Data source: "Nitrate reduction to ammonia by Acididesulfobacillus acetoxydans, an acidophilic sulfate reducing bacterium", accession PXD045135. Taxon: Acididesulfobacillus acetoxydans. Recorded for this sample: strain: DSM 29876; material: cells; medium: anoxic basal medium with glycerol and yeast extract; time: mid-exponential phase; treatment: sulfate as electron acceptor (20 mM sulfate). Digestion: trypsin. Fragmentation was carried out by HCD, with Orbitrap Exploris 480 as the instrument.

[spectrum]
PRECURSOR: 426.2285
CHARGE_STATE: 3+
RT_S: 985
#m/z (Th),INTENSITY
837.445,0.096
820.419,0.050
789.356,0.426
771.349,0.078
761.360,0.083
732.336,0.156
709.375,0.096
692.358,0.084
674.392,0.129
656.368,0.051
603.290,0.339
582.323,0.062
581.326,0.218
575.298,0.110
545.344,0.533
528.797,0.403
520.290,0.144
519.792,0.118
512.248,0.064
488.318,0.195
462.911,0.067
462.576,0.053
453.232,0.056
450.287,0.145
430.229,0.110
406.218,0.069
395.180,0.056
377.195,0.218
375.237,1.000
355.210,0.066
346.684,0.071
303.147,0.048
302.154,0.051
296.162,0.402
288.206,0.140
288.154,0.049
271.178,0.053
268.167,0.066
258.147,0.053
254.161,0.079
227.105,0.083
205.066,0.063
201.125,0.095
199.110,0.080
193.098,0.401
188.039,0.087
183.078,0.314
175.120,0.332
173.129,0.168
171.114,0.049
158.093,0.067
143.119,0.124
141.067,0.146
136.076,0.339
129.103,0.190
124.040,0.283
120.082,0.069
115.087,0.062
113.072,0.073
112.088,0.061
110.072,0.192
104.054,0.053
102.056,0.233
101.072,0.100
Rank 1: GYRPEEGLSLR [99%]
Molecular formula: C55H89N17O18 | Error: +5.1 ppm | Intensity explained: 65% | Backbone bonds with an ion: 8 of 10 | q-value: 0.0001 | Neutral mass: 1275.664 Da
Identified fragments: {"E immonium": 102.056, "R-NH3 immonium": 112.088, "Y immonium": 136.076, "internal GL-CO": 143.119, "y1-NH3": 158.093, "internal GL": 171.114, "internal LS-CO": 173.129, "y1": 175.120, "a2": 193.098, "internal PE-CO": 199.110, "internal LS": 201.125, "internal PE": 227.105, "internal RP": 254.161, "internal GLS": 258.147, "y2-NH3": 271.178, "y2": 288.206, "b5^2": 302.154, "y3": 375.237, "b3": 377.195, "b7^2": 395.180, "y4": 488.318, "internal RPEE": 512.248, "y9-H2O^2": 519.792, "y9-NH3^2": 520.290, "y9^2": 528.797, "y5": 545.344, "a5": 575.298, "b5": 603.290, "y6-H2O": 656.368, "y6": 674.392, "b6": 732.336, "a7": 761.360, "b7-H2O": 771.349, "b7": 789.356}